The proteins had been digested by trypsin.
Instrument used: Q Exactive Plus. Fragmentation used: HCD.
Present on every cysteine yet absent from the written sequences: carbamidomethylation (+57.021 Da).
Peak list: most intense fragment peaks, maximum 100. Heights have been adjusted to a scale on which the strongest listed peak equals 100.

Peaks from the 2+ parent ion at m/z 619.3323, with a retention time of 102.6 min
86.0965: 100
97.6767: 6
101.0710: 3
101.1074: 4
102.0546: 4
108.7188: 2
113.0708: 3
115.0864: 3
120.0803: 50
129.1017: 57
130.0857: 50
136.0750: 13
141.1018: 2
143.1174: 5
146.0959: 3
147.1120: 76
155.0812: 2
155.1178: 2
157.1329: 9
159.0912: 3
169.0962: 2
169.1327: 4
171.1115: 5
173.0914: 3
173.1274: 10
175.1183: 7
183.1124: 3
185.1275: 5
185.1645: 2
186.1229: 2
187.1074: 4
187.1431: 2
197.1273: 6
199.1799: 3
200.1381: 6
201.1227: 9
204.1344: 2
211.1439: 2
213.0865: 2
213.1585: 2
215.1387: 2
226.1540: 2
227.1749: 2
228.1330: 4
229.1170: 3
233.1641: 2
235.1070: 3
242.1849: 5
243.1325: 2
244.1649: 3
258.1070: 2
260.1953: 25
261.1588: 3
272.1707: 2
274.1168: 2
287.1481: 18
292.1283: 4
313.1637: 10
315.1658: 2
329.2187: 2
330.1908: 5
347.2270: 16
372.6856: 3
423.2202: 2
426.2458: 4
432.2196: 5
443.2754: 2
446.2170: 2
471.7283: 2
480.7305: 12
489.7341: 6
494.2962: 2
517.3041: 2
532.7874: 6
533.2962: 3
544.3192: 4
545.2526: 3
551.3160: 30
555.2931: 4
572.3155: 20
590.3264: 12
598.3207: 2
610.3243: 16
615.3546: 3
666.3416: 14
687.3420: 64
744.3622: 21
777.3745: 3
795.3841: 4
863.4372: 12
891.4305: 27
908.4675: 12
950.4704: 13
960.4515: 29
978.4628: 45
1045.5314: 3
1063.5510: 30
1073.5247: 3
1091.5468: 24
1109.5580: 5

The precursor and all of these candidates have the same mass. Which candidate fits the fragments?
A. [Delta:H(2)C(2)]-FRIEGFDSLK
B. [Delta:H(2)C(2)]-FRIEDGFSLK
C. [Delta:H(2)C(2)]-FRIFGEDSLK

B fits best.

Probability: 90%
Annotation: 147.1120 [y1+ +K] | 260.1953 [y2+ +L] | 347.2270 [y3+ +S] | 494.2962 [y4+ +F] | 551.3160 [y5+ +G] | 666.3416 [y6+ +D] | 795.3841 [y7+ +E] | 908.4675 [y8+ +I] | 532.7874 [y9++ +R] | 330.1908 [b2+ +[Delta:H(2)C(2)]-FR] | 443.2754 [b3+ +I] | 572.3155 [b4+ +E] | 687.3420 [b5+ +D] | 744.3622 [b6+ +G] | 372.6856 [b6++] | 891.4305 [b7+ +F] | 446.2170 [b7++] | 978.4628 [b8+ +S] | 489.7341 [b8++] | 1091.5468 [b9+ +L] | 129.1017 [y1-H2O+] | 130.0857 [y1-NH3+] | 242.1849 [y2-H2O+] | 329.2187 [y3-H2O+] | 777.3745 [y7-H2O+] | 313.1637 [b2-NH3+] | 426.2458 [b3-NH3+] | 555.2931 [b4-NH3+] | 960.4515 [b8-H2O+] | 480.7305 [b8-H2O++] | 146.0959 [a1+] | 544.3192 [a4+] | 863.4372 [a7+] | 950.4704 [a8+] | 1063.5510 [a9+] | 610.3243 [parent-H2O++] | 173.1274 [internal-SL-CO] | 183.1124 [internal-SL-H2O] | 201.1227 [internal-SL] | 215.1387 [internal-IE-CO] | 235.1070 [internal-FS] | 243.1325 [internal-IE] | 274.1168 [internal-GFS-H2O] | 292.1283 [internal-GFS] | 86.0965 [immonium L/I] | 101.1074 [immonium K] | 102.0546 [immonium E] | 120.0803 [immonium F]